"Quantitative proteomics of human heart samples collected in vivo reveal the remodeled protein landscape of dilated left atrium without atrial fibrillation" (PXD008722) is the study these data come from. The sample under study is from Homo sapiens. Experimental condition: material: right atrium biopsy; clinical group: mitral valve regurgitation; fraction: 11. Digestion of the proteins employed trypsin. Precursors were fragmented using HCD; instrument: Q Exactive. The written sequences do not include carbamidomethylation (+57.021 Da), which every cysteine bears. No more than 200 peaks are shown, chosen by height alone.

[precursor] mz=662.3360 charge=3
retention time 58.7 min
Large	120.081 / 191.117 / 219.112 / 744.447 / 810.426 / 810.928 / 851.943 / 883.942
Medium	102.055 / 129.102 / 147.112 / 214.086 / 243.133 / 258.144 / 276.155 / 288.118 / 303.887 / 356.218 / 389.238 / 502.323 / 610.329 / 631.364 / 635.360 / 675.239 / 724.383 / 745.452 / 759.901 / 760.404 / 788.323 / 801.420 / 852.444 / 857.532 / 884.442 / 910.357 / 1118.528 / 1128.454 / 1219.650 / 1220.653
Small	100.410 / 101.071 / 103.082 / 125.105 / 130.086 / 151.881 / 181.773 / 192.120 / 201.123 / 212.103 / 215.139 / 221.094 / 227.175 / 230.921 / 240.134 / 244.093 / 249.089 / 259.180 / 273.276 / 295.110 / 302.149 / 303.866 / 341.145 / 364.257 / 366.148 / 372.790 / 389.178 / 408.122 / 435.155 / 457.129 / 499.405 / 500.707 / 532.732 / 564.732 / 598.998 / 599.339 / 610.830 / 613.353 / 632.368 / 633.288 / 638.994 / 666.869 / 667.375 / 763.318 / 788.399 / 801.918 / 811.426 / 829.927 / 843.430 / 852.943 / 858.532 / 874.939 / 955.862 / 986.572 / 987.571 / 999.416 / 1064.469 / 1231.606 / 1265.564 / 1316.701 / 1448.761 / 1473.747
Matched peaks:
imm. E	102.055
imm. F	120.081
y1-H2O	129.102
y1-NH3	130.086
y1	147.112
a2	191.117
a2 13C	192.120
PN internal	212.103
EL-CO internal	215.139
b2	219.112
M[Oxidation]T-CO internal	221.094
LI internal	227.175
EL internal	243.133
NE internal	244.093
M[Oxidation]T internal	249.089
y2-H2O	258.144
y2	276.155
FM[Oxidation] internal	295.110
b3-CH4SO	302.149
PNE internal	341.145
ELI internal	356.218
b3	366.148
y3	389.238
y4	502.323
y10²⁺	599.339
y5-H2O	613.353
y5	631.364
y5 13C	632.368
b6	675.239
y12²⁺	724.383
y6	744.447
y6 13C	745.452
y13²⁺	759.901
y13²⁺ 13C	760.404
b7	788.323
y14-H2O²⁺	801.420
y14-H2O²⁺ 13C	801.918
y14²⁺	810.426
y14²⁺ 13C	810.928
y14²⁺ 13C2	811.426
y15-CH4SO²⁺	851.943
y15-CH4SO²⁺ 13C	852.444
y15-CH4SO²⁺ 13C2	852.943
y7	857.532
y7 13C	858.532
y15-H2O²⁺	874.939
y15²⁺	883.942
y15²⁺ 13C	884.442
y8	986.572
y8 13C	987.571
b9	999.416
b10	1128.454
Sequence: AFM[Oxidation]TADLPNELIELLEK, carrying a sodium ion in place of a proton (+21.982 Da) at an undetermined site
Assignment confidence: 90%
Other contenders: none in contention
Observed mass: 1983.986 Da